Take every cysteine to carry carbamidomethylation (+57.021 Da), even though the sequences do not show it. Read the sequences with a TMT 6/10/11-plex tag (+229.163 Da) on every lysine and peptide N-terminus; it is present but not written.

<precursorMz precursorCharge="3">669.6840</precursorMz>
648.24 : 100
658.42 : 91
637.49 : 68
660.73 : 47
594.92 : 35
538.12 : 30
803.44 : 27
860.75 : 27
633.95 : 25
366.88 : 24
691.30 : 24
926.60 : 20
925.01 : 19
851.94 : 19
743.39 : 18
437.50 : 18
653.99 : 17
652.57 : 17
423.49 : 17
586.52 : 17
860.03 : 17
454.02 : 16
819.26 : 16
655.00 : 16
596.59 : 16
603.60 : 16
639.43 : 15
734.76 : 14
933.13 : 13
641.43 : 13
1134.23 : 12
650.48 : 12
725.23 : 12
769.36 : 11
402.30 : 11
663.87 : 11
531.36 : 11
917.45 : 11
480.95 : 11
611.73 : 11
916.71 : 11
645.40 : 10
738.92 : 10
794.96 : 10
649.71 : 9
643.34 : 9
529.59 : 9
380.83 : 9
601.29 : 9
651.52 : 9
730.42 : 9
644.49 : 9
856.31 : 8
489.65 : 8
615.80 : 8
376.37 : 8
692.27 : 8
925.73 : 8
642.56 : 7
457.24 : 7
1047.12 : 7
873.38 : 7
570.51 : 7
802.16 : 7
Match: RINFLSNNQCENIR
Conf.: secure, 99%
Modified residues: only the fixed ones
Precursor mass error: -0.9 ppm
Explained intensity: 31%
Cleavages seen: 9 of 13
Peak identities: [(380.83, "b4++"), (402.30, "y3"), (437.50, "b5++"), (480.95, "b6++"), (531.36, "y4"), (538.12, "b7++"), (594.92, "b8++"), (658.42, "b9++"), (663.87, "parent-H2O+++"), (691.30, "y5"), (692.27, "y5 isotope"), (738.92, "b10++"), (803.44, "b11++"), (819.26, "y6"), (860.75, "b12++"), (873.38, "b5")]

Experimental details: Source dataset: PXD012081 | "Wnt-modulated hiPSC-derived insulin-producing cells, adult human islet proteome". Sample source (organism): Homo sapiens. Enzymatic digestion was performed using trypsin. The measurements used Orbitrap Fusion as the mass spectrometer and CID for fragmentation. Fragments were measured at unit resolution, so match them within 0.5 m/z.